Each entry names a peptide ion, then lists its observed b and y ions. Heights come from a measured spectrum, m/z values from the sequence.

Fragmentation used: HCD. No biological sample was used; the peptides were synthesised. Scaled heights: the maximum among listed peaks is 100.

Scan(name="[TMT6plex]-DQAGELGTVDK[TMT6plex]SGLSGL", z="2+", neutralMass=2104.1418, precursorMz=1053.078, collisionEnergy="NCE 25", mz_array=np.array([345.197,473.256,533.293,544.293,601.314,730.357,786.935,830.451,843.441,858.962,880.983,890.551,900.462,915.504,959.020,987.531,1001.510,1005.578,1100.578,1104.646,1205.694,1215.605,1262.715,1375.799,1504.842,1561.864,1572.863,1632.901,1760.959]), intensity_array=np.array([46,15,3,20,8,32,24,22,30,15,2,100,7,55,46,23,9,23,15,7,6,83,24,18,3,11,1,7,11]), ion=["b1","b2","y6","b3","b4","b5","b11^2","b12^2","b6","b13^2","y16^2","y7","b7","b14^2","b15^2","b16^2","b8","y8","b9","y9","y10","b10","y11","y12","y13","y14","b11","y15","y16"])

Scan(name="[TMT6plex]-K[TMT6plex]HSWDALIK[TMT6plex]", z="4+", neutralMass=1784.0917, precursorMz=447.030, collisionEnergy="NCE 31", mz_array=np.array([245.184,294.218,333.204,362.747,371.547,376.276,395.226,406.263,489.360,499.303,556.816,592.335,602.444,648.877,673.481,788.508]), intensity_array=np.array([4,1,3,7,34,73,11,10,66,4,100,94,9,29,3,2]), ion=["y2^2","b1^2","b4^3","b2^2","b5^3","y1","b6^3","b3^2","y2","b4^2","b5^2","b6^2","y3","b7^2","y4","y5"])

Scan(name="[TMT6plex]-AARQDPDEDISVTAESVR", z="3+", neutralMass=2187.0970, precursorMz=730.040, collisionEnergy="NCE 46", mz_array=np.array([175.119,264.676,274.187,301.207,328.706,361.219,372.244,386.219,490.262,492.259,528.346,556.780,561.299,614.294,656.404,662.347,670.836,714.352,761.415,771.431,848.447,961.531,983.511,1076.558,1205.601,1227.580,1417.681]), intensity_array=np.array([36,29,6,15,8,19,17,100,4,20,11,3,8,50,2,12,7,7,5,11,12,10,2,2,3,4,3]), ion=["y1","b3^2","y2","b1","b4^2","y3","b2","b5^2","y4","b7^2","b3","b8^2","y5","b9^2","b4","y6","b10^2","b11^2","y7","b5","y8","y9","b7","y10","y11","b9","y13"])

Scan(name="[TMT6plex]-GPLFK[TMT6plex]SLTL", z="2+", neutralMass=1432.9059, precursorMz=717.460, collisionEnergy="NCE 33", mz_array=np.array([233.150,287.192,384.244,497.328,501.331,544.847,574.368,601.389,644.397,651.913,790.524,937.592,1050.676,1147.729]), intensity_array=np.array([2,25,2,10,27,30,6,100,11,94,10,9,1,15]), ion=["y2","b1","b2","b3","b5^2","b6^2","y8^2","b7^2","b4","b8^2","y5","y6","y7","y8"])

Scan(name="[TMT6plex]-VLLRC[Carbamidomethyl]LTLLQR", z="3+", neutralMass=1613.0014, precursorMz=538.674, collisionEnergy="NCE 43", mz_array=np.array([175.119,303.178,329.239,356.258,416.262,436.273,442.323,492.815,543.339,555.407,599.881,630.393,643.392,656.423,711.508,720.452,743.477,903.508,1085.670]), intensity_array=np.array([100,12,44,16,24,10,63,9,37,29,30,56,10,9,3,8,19,18,5]), ion=["y1","y2","b1","b4^2","y3","b5^2","b2","b6^2","b7^2","b3","b8^2","y5","y10^2","b9^2","b4","b10^2","y6","y7","b7"])

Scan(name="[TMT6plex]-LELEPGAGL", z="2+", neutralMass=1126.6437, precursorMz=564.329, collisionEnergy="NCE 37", mz_array=np.array([132.102,189.123,260.160,317.182,343.254,414.235,472.297,585.381,714.424,811.476,868.498,939.535,996.556]), intensity_array=np.array([24,31,5,2,12,28,40,40,100,3,27,8,3]), ion=["y1","y2","y3","y4","b1","y5","b2","b3","b4","b5","b6","b7","b8"])

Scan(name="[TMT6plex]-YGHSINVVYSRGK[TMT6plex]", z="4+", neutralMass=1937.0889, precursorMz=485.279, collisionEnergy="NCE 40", mz_array=np.array([294.161,337.677,338.719,376.276,393.234,420.250,433.297,450.255,469.785,500.774,519.319,576.340,587.314,632.882,674.346,676.398,839.494,938.562]), intensity_array=np.array([68,31,4,54,19,16,27,100,31,2,24,66,27,16,18,16,7,7]), ion=["b3^2","b4^2","y4^2","y1","b1","y5^2","y2","b2","y6^2","b7^2","y7^2","y8^2","b3","y9^2","b4","y10^2","y5","y6"])

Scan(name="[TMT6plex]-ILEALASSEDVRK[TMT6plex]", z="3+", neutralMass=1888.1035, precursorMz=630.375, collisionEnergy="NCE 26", mz_array=np.array([266.692,316.226,343.254,373.740,376.276,456.338,560.812,585.381,617.354,652.872,656.418,717.393,757.425,769.502,773.936,840.539,927.571,1143.646,1258.673]), intensity_array=np.array([2,100,8,8,4,2,2,5,2,8,4,5,2,3,17,3,1,2,22]), ion=["y2^2","y3^2","b1","y4^2","y1","b2","y8^2","b3","y9^2","y10^2","b4","y11^2","b12^2","b5","y12^2","b6","b7","b9","b10"])

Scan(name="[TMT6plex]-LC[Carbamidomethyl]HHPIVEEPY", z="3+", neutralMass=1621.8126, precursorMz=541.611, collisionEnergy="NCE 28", mz_array=np.array([182.081,279.134,389.205,437.731,494.273,543.808,608.329,640.344,672.850,721.377,777.403]), intensity_array=np.array([3,64,11,5,21,21,37,7,100,2,14]), ion=["y1","y2","b4^2","b5^2","b6^2","b7^2","b8^2","b3","b9^2","b10^2","b4"])

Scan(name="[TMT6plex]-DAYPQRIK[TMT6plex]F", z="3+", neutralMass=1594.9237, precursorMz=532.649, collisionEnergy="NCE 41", mz_array=np.array([166.086,345.197,396.768,416.234,480.759,509.324,523.344,579.298,590.856,626.374,636.428,804.409,1017.641]), intensity_array=np.array([4,39,2,64,7,10,39,100,3,20,22,9,8]), ion=["y1","b1","y4^2","b2","b6^2","y6^2","y2","b3","y7^2","y8^2","y3","b5","y6"])

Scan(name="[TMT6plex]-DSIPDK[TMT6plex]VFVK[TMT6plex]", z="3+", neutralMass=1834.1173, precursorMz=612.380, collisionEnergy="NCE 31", mz_array=np.array([345.197,376.276,432.229,475.344,539.873,545.313,557.829,597.387,607.363,622.413,645.913,680.897,702.455,721.481,730.432,745.971,757.393]), intensity_array=np.array([9,9,7,6,100,18,10,2,15,13,32,9,4,6,9,16,48]), ion=["b1","y1","b2","y2","y5^2","b3","b6^2","y6^2","b7^2","y3","y7^2","b8^2","y8^2","y4","b9^2","y9^2","b5"])

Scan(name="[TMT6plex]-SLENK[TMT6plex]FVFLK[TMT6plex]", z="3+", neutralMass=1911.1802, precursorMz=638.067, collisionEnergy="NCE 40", mz_array=np.array([317.202,376.276,430.286,489.360,515.818,559.329,589.353,620.415,636.428,638.887,673.372,677.437,712.421,735.497,741.958,768.963,798.500,882.565,1030.630,1177.698,1276.767]), intensity_array=np.array([48,98,24,59,57,43,83,15,100,85,21,30,55,41,17,22,20,26,3,3,3]), ion=["b1","y1","b2","y2","b5^2","b3","b6^2","y6^2","y3","b7^2","b4","y7^2","b8^2","y4","y8^2","b9^2","y9^2","y5","b5","b6","b7"])

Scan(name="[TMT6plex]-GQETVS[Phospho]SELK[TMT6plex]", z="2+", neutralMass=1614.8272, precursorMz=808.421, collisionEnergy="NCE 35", mz_array=np.array([287.192,376.276,415.250,489.360,544.293,618.402,645.341,705.434,744.409]), intensity_array=np.array([23,100,35,48,64,5,50,28,33]), ion=["b1","y1","b2","y2","b3","y3","b4","y4","b5"])

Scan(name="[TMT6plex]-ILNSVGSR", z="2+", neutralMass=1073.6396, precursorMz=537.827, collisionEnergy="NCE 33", mz_array=np.array([175.119,262.151,319.172,343.254,418.241,456.338,505.273,570.381,619.316,657.413,732.400,756.482,813.503,900.535]), intensity_array=np.array([100,6,9,84,13,33,18,32,54,66,95,48,31,33]), ion=["y1","y2","y3","b1","y4","b2","y5","b3","y6","b4","y7","b5","b6","b7"])